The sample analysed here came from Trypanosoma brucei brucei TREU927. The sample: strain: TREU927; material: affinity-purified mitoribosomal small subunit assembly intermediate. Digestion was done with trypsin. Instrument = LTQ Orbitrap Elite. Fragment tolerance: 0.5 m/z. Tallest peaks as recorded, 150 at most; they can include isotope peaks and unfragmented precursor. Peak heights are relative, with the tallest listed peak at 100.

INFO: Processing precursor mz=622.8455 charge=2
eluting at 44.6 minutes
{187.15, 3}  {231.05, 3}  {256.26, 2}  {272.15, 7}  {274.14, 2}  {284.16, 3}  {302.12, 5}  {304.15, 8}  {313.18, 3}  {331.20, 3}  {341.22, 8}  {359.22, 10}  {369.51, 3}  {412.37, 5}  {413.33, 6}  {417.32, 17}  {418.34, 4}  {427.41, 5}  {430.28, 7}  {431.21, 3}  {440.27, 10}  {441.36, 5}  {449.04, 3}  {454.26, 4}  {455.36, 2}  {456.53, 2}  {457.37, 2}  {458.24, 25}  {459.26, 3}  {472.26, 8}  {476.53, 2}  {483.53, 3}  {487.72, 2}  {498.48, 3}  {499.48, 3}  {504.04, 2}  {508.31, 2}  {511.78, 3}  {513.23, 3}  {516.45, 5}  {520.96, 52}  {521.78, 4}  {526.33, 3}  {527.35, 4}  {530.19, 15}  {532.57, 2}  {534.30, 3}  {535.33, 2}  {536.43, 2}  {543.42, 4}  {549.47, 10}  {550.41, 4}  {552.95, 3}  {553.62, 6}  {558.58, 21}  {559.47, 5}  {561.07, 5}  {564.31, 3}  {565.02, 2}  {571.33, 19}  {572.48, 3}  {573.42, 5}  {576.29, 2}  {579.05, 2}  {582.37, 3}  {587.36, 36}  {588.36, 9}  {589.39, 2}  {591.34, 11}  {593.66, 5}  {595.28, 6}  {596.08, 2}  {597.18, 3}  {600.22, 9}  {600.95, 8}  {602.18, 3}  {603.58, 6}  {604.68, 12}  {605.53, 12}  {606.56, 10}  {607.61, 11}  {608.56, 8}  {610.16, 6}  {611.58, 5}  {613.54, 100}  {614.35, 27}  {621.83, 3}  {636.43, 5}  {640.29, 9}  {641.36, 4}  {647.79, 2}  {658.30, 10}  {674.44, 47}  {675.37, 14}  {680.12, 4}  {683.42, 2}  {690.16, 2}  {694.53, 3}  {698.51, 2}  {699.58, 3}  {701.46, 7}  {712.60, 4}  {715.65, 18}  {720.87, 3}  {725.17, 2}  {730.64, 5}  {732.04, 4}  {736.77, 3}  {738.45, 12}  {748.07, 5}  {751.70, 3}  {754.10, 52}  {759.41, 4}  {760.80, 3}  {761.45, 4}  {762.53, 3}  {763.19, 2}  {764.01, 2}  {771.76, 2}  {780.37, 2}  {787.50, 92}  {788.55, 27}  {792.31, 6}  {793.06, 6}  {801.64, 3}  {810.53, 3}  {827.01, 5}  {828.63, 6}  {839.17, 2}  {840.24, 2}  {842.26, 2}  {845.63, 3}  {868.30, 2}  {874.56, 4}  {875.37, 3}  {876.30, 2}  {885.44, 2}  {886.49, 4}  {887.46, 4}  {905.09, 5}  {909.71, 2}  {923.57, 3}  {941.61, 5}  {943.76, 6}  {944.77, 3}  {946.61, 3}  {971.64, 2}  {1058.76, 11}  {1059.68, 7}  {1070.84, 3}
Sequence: VSDGVLSGLIER
Certainty: 0.99
Mods: none; Formula: C53H93N15O19; Theoretical neutral mass: 1243.6772 Da; Cleavages seen: 8 of 11; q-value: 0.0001; Protein match: Uncharacterized protein (Tb11.01.2160, Q383P0); Residues: 286-297; Species: Trypanosoma brucei; Measured neutral mass: 1243.676 Da; Order taken from the database: V1-S2, G8-L9, E11-R12
Fragment assignments: 187.15 [b2]; 274.14 [a3]; 284.16 [b3-H2O]; 302.12 [b3]; 304.15 [y2]; 331.20 [a4]; 341.22 [b4-H2O]; 359.22 [b4]; 417.32 [y3]; 418.34 [y3+i]; 430.28 [a5]; 440.27 [b5-H2O]; 458.24 [b5]; 459.26 [b5+i]; 520.96 [y10-H2O^2]; 530.19 [y10^2 or y4]; 571.33 [b6]; 572.48 [b6+i]; 587.36 [y5]; 588.36 [y5+i]; 613.54 [parent-H2O^2]; 640.29 [b7-H2O]; 641.36 [b7-H2O+i]; 658.30 [b7]; 674.44 [y6]; 675.37 [y6+i]; 787.50 [y7]; 788.55 [y7+i]; 923.57 [b10-H2O]; 941.61 [b10]; 1058.76 [y10]; 1059.68 [y10+i]